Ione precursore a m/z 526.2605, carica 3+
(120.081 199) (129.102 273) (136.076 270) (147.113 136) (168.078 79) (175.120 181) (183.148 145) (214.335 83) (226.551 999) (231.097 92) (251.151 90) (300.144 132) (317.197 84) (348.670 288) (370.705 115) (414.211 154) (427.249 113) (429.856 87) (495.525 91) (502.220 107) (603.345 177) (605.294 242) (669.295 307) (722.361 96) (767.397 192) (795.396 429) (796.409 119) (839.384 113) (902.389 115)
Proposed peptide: SEREPPVIPM[Oxidation]DYK
Confidence: 0.99
Precursor mass error: -0.4 ppm
Explained intensity: 40%
Bond coverage: 6 of 12
Source protein: ATP citrate synthase (FOMPIDRAFT_1136654, S8F2S2)
Location: 467-479
Observed mass: 1575.760 Da
Peak assignments:
129.10  y1-H2O
136.08  imm Y
147.11  y1
300.14  b5++
348.67  b6++
502.22  b4
605.29  y5-CH4SO
669.30  y5
795.40  b7

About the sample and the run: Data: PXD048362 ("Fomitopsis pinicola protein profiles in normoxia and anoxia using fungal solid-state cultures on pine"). The sample analysed here came from Fomitopsis pinicola. Digestion enzyme: trypsin. Source instrument: Orbitrap Exploris 480.